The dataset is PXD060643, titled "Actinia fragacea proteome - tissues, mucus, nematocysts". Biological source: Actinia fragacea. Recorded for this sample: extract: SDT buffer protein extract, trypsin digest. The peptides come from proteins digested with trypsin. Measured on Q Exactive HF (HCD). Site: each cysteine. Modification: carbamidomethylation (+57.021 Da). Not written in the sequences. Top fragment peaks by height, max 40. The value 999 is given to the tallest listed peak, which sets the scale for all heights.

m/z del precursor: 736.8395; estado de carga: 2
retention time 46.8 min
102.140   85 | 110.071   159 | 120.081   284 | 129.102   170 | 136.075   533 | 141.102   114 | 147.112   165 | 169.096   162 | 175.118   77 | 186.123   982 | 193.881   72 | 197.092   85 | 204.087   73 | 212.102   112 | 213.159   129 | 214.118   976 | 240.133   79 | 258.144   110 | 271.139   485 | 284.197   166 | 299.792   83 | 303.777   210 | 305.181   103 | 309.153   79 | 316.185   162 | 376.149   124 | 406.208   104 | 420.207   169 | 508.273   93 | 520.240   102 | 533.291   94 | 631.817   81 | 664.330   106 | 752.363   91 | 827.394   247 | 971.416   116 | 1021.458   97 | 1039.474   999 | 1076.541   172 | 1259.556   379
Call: NVGYPDYMLDSAK
Match probability: 99%
Chemical formula: C65H97N15O22S
Theoretical neutral mass: 1471.6653 Da
Error: -0.6 ppm
Share of listed intensity explained: 67%
Bonds covered: 9 of 12
From protein: Endothelin-converting enzyme 1-like (LOC116299037, A0A6P8I6D8)
Location: 467-479
Peak annotations:
m/z 129.102: y1-H2O
m/z 136.075: Y immonium
m/z 147.112: y1
m/z 186.123: a2
m/z 197.092: b2-NH3
m/z 214.118: b2
m/z 271.139: b3
m/z 305.181: y3
m/z 376.149: internal YPD
m/z 420.207: y4
m/z 520.240: y9++
m/z 533.291: y5
m/z 664.330: y6
m/z 827.394: y7
m/z 1021.458: y9-H2O
m/z 1039.474: y9
m/z 1259.556: y11